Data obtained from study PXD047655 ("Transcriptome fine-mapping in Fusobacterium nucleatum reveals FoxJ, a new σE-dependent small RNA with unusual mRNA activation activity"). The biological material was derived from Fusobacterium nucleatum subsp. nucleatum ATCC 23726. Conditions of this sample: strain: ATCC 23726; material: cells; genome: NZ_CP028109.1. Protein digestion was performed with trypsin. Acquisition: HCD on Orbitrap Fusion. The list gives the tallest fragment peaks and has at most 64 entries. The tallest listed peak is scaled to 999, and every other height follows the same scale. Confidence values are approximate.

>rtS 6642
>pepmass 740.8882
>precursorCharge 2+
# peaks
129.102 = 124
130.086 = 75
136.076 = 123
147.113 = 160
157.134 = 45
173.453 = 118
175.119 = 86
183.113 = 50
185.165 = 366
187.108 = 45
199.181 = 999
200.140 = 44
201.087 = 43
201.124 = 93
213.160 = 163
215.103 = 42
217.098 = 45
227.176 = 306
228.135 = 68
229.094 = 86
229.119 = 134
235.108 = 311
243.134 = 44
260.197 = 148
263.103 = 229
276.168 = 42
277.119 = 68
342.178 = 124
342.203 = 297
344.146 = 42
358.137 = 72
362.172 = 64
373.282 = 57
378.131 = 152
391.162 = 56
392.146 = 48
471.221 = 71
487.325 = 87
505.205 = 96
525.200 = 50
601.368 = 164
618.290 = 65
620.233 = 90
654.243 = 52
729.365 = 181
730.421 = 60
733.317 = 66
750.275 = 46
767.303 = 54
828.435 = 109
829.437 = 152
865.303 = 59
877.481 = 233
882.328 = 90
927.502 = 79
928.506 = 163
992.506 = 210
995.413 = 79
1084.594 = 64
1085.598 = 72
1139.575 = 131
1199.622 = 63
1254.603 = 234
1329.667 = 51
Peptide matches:
- LLDFDFENNIIK (confidence 0.99)
Modifications: none | Molecular formula: C69H105N15O21 | Calculated monoisotopic mass: 1479.7609 Da | Precursor mass error: +0.6 ppm | Share of listed intensity explained: 63% | Cleavages seen: 9 of 11 | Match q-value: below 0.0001
Marked peaks:
m/z 199.181: a(2)
m/z 235.108: int DF-CO
m/z 227.176: b(2)
m/z 342.203: b(3)
m/z 1254.603: y(10)
m/z 877.481: y(7)
m/z 263.103: int DF
m/z 992.506: y(8)
m/z 601.368: y(5)
m/z 147.113: y(1)
m/z 378.131: int DFD
m/z 260.197: y(2)
m/z 229.119: int LD
m/z 1139.575: y(9)
m/z 129.102: y(1)-H2O
m/z 342.178: int NNI
m/z 505.205: int FENN
m/z 201.124: int LD-CO
m/z 487.325: y(4)
m/z 229.094: int NN
m/z 130.086: y(1)-NH3
m/z 358.137: int ENN
m/z 471.221: int ENNI
m/z 228.135: int NI
m/z 277.119: int FE
m/z 373.282: y(3)
m/z 391.162: int FEN
m/z 525.200: int DFDF
m/z 392.146: int DFE
m/z 200.140: int NI-CO